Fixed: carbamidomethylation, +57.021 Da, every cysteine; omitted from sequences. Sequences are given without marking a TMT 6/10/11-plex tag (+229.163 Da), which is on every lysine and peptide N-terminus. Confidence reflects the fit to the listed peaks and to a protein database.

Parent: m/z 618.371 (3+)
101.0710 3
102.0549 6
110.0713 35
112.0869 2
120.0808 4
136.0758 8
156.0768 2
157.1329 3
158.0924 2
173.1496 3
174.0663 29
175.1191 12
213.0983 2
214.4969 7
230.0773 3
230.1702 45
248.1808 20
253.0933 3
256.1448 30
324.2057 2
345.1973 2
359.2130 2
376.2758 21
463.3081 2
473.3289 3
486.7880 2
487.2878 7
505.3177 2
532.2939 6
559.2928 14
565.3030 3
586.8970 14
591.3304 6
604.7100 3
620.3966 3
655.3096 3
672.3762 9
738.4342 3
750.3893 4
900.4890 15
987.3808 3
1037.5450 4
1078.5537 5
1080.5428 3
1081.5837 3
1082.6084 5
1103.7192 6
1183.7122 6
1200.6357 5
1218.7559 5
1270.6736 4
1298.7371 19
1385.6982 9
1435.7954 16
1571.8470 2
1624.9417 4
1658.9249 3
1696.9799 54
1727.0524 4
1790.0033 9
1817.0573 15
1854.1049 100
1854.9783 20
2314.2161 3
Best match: EYLDEQIKK (prob. 90%)
Modifications: only the fixed ones | Formula: C76[13C]12H144N15[15N]3O24 | Theoretical neutral mass: 1852.0914 Da | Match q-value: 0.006 | Protein: Kinesin-like protein KIF13A (KIF13A, Q9H1H9) | Location: 1107-1115 | Protein's organism: Homo sapiens | Measured neutral mass: 1852.091 Da
Annotated peaks:
y1+ 376.2758
y5+ 1103.7192
y6+ 1218.7559
b1+ 359.2130
b4+ 750.3893
imm. Q 101.0710
imm. E 102.0549
imm. Y 136.0758
intact tag 230.1702

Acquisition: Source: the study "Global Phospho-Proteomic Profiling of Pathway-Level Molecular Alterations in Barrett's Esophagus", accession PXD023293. Organism(s): Homo sapiens. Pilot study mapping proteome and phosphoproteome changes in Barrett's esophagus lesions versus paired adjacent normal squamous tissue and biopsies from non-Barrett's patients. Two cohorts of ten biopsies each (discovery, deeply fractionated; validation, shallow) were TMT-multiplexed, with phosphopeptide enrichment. Digestion protease: trypsin. What were the spectra measured on? Q Exactive HF-X. Processing: isotope clusters collapsed and converted to charge 1; other peaks left as measured.